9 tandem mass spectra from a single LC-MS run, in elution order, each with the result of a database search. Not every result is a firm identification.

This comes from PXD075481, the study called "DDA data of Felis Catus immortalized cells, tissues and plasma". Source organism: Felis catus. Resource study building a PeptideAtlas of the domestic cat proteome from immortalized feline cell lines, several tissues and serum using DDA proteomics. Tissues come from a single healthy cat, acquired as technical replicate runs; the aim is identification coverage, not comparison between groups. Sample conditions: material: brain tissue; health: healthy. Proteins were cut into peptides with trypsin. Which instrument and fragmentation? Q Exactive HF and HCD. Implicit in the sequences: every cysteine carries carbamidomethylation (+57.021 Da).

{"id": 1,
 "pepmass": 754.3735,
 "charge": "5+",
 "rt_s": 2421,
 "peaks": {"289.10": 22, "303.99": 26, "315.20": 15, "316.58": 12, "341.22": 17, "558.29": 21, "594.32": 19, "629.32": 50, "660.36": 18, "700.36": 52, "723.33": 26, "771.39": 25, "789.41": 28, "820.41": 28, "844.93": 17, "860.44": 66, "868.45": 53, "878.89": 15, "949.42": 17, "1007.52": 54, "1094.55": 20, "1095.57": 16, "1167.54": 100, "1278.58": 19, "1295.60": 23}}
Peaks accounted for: [(315.20, "y3"), (558.29, "y6"), (629.32, "y7"), (700.36, "y8"), (771.39, "y9"), (868.45, "y10"), (1094.55, "y12"), (723.33, "b7-H2O"), (949.42, "b9-H2O"), (594.32, "internal PPKAAE")]
Proposed sequence: EDAPKAEPEQTEAAAEGKPEPPKAAEPEPAAAAGDAPK selected as M+2
Reliability: weak

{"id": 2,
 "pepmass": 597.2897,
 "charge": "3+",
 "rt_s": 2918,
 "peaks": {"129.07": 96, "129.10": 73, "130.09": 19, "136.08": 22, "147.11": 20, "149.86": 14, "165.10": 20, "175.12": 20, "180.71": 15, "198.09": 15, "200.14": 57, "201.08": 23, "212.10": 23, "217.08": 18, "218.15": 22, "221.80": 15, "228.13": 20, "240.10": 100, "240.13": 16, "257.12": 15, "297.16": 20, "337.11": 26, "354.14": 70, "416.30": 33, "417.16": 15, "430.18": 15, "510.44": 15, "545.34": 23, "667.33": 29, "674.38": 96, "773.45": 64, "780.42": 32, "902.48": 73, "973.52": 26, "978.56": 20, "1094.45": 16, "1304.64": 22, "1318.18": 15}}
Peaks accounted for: [(147.11, "y1"), (416.30, "y3"), (545.34, "y4"), (674.38, "y5"), (773.45, "y6"), (902.48, "y7"), (973.52, "y8"), (1304.64, "y11"), (129.10, "y1-H2O"), (130.09, "y1-NH3"), (200.14, "y3-NH3^2"), (240.10, "b2-H2O"), (354.14, "b3-H2O"), (201.08, "internal EA"), (217.08, "internal SE"), (228.13, "internal NL")]
Proposed sequence: EQNLDSEAEVEELRK selected as M+1
Reliability: very strong

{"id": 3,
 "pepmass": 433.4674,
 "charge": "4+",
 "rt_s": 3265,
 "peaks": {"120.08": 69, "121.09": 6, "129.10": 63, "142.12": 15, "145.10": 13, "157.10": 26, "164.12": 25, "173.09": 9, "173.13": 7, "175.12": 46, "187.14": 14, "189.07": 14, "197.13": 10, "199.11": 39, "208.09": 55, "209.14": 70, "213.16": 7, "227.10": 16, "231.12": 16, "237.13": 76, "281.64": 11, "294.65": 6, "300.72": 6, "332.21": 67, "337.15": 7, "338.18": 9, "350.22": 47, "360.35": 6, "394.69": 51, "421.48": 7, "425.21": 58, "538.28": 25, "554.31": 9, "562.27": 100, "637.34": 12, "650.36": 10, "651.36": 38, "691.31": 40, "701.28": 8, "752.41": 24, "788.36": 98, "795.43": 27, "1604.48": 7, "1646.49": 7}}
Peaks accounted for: [(175.12, "y1"), (338.18, "y2"), (425.21, "y3"), (562.27, "y4"), (281.64, "y4^2"), (691.31, "y5"), (788.36, "y6"), (394.69, "y6^2"), (237.13, "b2"), (350.22, "b3"), (554.31, "b5"), (337.15, "y5-H2O^2"), (332.21, "b3-H2O"), (637.34, "b6-H2O"), (209.14, "a2"), (129.10, "internal GV-CO"), (157.10, "internal GV"), (189.07, "internal MG"), (197.13, "internal VP"), (199.11, "internal PE-CO"), (213.16, "internal VI"), (227.10, "internal PE"), (120.08, "imm F")]
Proposed sequence: HVIFGTMGVPEHSYR selected as M+1
Reliability: very strong

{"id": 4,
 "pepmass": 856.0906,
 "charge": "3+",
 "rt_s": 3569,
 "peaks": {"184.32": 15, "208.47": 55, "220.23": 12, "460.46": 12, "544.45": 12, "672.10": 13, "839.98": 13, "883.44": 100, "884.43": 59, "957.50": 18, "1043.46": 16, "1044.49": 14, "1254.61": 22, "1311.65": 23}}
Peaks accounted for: [(883.44, "y10"), (1043.46, "y11"), (957.50, "b9"), (1311.65, "b12")]
Proposed sequence: SSRPDTLLSPEQPLCPGGASGGQPR selected as M+2
Reliability: weak

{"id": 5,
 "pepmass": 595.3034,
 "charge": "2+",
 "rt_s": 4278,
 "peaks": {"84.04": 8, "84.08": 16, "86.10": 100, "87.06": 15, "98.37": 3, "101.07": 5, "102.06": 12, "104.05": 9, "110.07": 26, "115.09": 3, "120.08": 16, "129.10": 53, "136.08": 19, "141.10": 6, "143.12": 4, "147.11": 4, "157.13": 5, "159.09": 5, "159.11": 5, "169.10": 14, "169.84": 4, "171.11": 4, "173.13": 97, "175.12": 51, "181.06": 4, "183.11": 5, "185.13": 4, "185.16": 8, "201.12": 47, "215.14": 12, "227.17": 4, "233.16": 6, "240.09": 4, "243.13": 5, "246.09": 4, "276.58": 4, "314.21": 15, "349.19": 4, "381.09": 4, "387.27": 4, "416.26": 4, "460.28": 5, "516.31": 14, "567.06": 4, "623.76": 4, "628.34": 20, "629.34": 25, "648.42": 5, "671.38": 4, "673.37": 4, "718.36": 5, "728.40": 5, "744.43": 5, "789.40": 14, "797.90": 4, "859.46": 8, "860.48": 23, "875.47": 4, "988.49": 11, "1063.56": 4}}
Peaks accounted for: [(175.12, "y1"), (387.27, "y3"), (516.31, "y4"), (988.49, "y8"), (201.12, "b2"), (183.11, "b2-H2O"), (173.13, "a2"), (215.14, "internal LE-CO"), (243.13, "internal LE"), (84.04, "imm E-H2O"), (86.10, "imm L/I"), (102.06, "imm E")]
Proposed sequence: SLEDEVEVLR selected as M+1
Reliability: very strong

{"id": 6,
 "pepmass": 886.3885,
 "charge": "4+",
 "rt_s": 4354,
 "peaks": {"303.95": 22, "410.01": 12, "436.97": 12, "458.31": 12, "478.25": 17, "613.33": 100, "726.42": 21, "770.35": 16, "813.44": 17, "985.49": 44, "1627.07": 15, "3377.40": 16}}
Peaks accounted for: [(478.25, "y4"), (770.35, "y6"), (613.33, "b5"), (726.42, "b6"), (813.44, "b7"), (985.49, "b9"), (3377.40, "b31-NH3")]
Proposed sequence: RLLDDISN(deam)GYDDSEDGGHTLGDSSYSYETTEK selected as M+2
Reliability: weak

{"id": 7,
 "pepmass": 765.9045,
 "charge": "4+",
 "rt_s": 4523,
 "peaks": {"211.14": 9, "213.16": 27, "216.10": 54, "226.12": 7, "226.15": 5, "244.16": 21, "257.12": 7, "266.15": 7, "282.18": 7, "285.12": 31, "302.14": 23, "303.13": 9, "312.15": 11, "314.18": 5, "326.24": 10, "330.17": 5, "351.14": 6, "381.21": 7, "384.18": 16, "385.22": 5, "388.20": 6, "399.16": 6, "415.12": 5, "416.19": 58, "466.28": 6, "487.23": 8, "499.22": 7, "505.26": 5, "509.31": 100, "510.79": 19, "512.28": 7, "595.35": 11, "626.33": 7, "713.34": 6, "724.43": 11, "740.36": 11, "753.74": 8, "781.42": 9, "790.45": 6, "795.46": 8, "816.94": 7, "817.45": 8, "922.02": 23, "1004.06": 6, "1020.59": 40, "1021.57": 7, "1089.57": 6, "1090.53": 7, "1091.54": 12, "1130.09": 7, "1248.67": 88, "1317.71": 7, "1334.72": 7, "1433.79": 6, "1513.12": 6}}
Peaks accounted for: [(244.16, "y2"), (509.31, "y5"), (724.43, "y7"), (795.46, "y8"), (1020.59, "y10"), (510.79, "y10^2"), (1248.67, "y12"), (1433.79, "y14"), (781.42, "y16^2"), (816.94, "y17^2"), (922.02, "y19^2"), (216.10, "b2"), (303.13, "b3"), (226.15, "y2-H2O"), (285.12, "b3-H2O"), (384.18, "b4-H2O"), (499.22, "b5-H2O"), (713.34, "b7-H2O"), (211.14, "internal PL"), (226.12, "internal PQ"), (257.12, "internal AGAG"), (266.15, "internal PPA"), (282.18, "internal PLA"), (312.15, "internal DIT-H2O"), (314.18, "internal GAGK"), (330.17, "internal DIT"), (416.19, "internal PGFN"), (512.28, "internal PQASK"), (626.33, "internal PGFNPL")]
Proposed sequence: SQSVDITAPGFNPLAGAGKPMPQASKPPAPK selected as M+1
Reliability: moderate
Lower-ranked matches: SQSVDITAPGFN(deam)PLAGAGKPMPQASKPPAPK (very weak)
The 1 Da shift has two readings: isotope or deamidation.

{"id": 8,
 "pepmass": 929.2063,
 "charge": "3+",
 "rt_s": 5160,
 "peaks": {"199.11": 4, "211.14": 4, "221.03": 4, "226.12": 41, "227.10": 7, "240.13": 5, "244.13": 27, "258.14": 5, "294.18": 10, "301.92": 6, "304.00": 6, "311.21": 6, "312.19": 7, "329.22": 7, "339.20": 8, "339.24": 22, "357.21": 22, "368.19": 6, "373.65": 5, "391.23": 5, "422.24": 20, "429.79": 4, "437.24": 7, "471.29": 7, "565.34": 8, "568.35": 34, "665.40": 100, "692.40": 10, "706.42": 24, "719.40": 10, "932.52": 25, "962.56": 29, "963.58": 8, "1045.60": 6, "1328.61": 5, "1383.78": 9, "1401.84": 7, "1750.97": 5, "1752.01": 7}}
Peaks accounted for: [(471.29, "y4"), (568.35, "y5"), (665.40, "y6"), (962.56, "y9"), (1383.78, "y13"), (692.40, "y13^2"), (1750.97, "y17"), (244.13, "b3"), (357.21, "b4"), (1401.84, "b14"), (258.14, "y2-NH3"), (719.40, "y14-NH3^2"), (226.12, "b3-H2O"), (339.20, "b4-H2O"), (329.22, "a4"), (199.11, "internal PE-CO"), (211.14, "internal LP"), (227.10, "internal PE"), (240.13, "internal AAP"), (339.24, "internal PLK"), (368.19, "internal PQAA"), (422.24, "internal PPVQ"), (437.24, "internal LPEP"), (565.34, "internal PEPLK")]
Proposed sequence: GSVLLPEPLKPQAAPPVQPSLPPPVQK selected as M+1
Reliability: strong

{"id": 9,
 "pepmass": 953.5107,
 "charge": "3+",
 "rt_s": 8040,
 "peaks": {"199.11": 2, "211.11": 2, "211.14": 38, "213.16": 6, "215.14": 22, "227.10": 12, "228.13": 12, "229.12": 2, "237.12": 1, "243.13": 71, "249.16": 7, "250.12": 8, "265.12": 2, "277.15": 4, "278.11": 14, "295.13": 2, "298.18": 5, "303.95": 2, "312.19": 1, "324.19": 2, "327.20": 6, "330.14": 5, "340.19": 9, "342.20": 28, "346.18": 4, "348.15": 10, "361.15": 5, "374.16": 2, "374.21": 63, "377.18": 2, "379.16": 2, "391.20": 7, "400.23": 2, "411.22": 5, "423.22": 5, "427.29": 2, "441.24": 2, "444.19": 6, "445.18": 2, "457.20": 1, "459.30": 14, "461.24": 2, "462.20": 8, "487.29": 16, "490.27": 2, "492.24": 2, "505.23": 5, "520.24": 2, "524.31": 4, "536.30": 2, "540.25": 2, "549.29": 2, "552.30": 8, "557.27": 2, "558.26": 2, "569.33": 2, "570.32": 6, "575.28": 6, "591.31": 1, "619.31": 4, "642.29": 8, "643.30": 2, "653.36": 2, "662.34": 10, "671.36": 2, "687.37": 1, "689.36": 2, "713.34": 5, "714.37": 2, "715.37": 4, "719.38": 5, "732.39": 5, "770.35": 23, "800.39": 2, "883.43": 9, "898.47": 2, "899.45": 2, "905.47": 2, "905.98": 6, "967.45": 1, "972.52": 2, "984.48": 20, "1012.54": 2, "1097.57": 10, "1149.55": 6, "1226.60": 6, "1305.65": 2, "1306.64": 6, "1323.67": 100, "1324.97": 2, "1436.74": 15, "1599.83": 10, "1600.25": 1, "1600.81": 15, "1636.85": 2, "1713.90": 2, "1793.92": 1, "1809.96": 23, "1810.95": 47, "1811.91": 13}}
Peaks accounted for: [(377.18, "y3"), (505.23, "y4"), (642.29, "y5"), (713.34, "y6"), (770.35, "y7"), (883.43, "y8"), (984.48, "y9"), (1097.57, "y10"), (549.29, "y10^2"), (1226.60, "y11"), (1323.67, "y12"), (662.34, "y12^2"), (1436.74, "y13"), (1599.83, "y14"), (800.39, "y14^2"), (1809.96, "y16"), (905.47, "y16^2"), (1012.54, "y18^2"), (243.13, "b2"), (342.20, "b3"), (569.33, "b5"), (732.39, "b6"), (967.45, "y9-NH3"), (1305.65, "y12-H2O"), (1306.64, "y12-NH3"), (324.19, "b3-H2O"), (552.30, "b5-NH3"), (715.37, "b6-NH3"), (215.14, "a2"), (199.11, "internal PE-CO"), (211.11, "internal EV-H2O"), (211.14, "internal IP"), (213.16, "internal VL"), (227.10, "internal PE"), (228.13, "internal LN"), (229.12, "internal EV"), (237.12, "internal YT-CO"), (249.16, "internal IY-CO"), (250.12, "internal NY-CO"), (265.12, "internal YT"), (277.15, "internal IY"), (278.11, "internal NY"), (312.19, "internal TIP"), (327.20, "internal VLN"), (340.19, "internal LPE"), (361.15, "internal NYT-H2O"), (374.21, "internal PIY"), (379.16, "internal NYT"), (391.20, "internal LNY"), (487.29, "internal IPIY"), (490.27, "internal VLNY"), (492.24, "internal LNYT")]
Proposed sequence: LEVLNYTTIPIYLPEITIGAHQSDR selected as M+2
Reliability: very strong